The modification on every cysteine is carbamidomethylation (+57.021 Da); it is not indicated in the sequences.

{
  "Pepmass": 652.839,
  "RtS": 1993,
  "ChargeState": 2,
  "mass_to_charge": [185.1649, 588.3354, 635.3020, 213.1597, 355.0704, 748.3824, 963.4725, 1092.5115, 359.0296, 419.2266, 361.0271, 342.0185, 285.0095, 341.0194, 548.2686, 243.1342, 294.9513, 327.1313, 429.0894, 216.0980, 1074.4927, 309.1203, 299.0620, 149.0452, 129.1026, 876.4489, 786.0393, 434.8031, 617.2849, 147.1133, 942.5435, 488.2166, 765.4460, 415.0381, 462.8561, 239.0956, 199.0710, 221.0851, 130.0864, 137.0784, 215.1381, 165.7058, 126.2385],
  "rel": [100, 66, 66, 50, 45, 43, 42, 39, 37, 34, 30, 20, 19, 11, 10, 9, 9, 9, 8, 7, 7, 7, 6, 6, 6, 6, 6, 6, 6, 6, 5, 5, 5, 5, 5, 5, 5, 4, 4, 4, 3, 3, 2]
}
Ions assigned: y1 = 147.1133 | y4 = 419.2266 | y5 = 548.2686 | y6 = 635.3020 | y7 = 748.3824 | y8 = 876.4489 | y9 = 963.4725 | y10 = 1092.5115 | b2 = 213.1597 | y1-18 = 129.1026 | y1-17 = 130.0864 | y6-18 = 617.2849 | y10-18 = 1074.4927 | a2 = 185.1649 | int LE-28 = 215.1381 | int SQ = 216.0980 | int LE = 243.1342
Shortlist:
1. VLESQLSEGSQK (almost certain, 99%)
Mods: none; Formula: C54H93N15O22; Matched intensity: 57%; Cleavages seen: 8 of 11; Protein: Meiotic nuclear division protein 1 homolog (MND1, Q9BWT6); Location: 88-99; Order not shown by the fragments: V1-L2, G9-Q11

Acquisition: The analysed material came from Homo sapiens. Fragmentation type: HCD.